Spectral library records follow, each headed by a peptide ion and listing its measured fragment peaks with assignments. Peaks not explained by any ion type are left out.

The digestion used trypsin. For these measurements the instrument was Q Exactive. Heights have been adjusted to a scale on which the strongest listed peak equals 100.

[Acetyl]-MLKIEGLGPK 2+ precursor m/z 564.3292
BEGIN PEAKS
171.112	7 (internal GL)
242.187	13 (internal LK)
244.165	13 (y2)
301.187	45 (y3)
471.290	19 (y5)
600.341	21 (y6)
713.415	100 (y7)
841.511	24 (y8)
END PEAKS
Confidence: 99%

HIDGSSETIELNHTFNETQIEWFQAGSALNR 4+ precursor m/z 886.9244
BEGIN PEAKS
159.092	45 (W immonium)
175.119	15 (y1)
223.155	32 (a2)
251.149	18 (b2)
272.134	5 (y2-NH3)
276.133	12 (internal FQ)
348.164	9 (b3-H2O)
366.175	11 (b3)
402.245	6 (y3)
473.284	12 (y4)
560.313	14 (y5)
600.314	4 (y6-NH3)
617.336	100 (y6)
688.374	92 (y7)
726.308	6 (b7)
799.411	20 (y8-NH3)
809.341	12 (b8-H2O)
816.431	69 (y8)
827.341	9 (b8)
940.446	12 (b9)
954.419	5 (b17-NH3^2+)
962.937	5 (b17^2+)
963.494	66 (y9)
1068.491	6 (b19-H2O^2+)
1069.479	21 (b10)
1149.585	26 (y10)
1278.613	18 (y11)
2007.902	24 (b18-H2O)
END PEAKS
Confidence: 99%

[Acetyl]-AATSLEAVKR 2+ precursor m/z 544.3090
BEGIN PEAKS
175.119	37 (y1)
185.091	24 (b2)
258.145	8 (a3)
268.129	15 (b3-H2O)
355.162	19 (b4-H2O)
473.319	41 (y4)
602.364	64 (y5)
715.443	52 (y6)
802.479	100 (y7)
903.520	50 (y8)
974.565	11 (y9)
END PEAKS
Confidence: 99%

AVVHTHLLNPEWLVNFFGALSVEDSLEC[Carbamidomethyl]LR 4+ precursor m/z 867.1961
BEGIN PEAKS
159.092	28 (W immonium)
159.113	11 (internal SV-CO)
175.119	22 (y1)
187.108	5 (internal SV)
201.123	8 (internal LS)
205.097	11 (internal FG)
227.102	16 (internal PE)
234.123	7 (internal NF-CO)
262.120	10 (internal NF)
413.183	22 (internal PEW)
448.234	32 (y3)
577.277	37 (y4)
645.345	9 (b6)
690.357	18 (y5)
758.439	23 (b7)
777.391	71 (y6)
871.520	31 (b8)
892.422	39 (y7)
985.556	100 (b9)
1003.454	13 (y8-H2O)
1021.461	54 (y8)
1120.535	36 (y9)
1207.566	32 (y10)
1208.559	38 (y10 13C)
1211.654	73 (b11)
1320.644	6 (y11)
1397.731	71 (b12)
1510.816	70 (b13)
1609.873	25 (b14)
1723.925	32 (b15)
1871.002	47 (b16)
END PEAKS
Confidence: 99%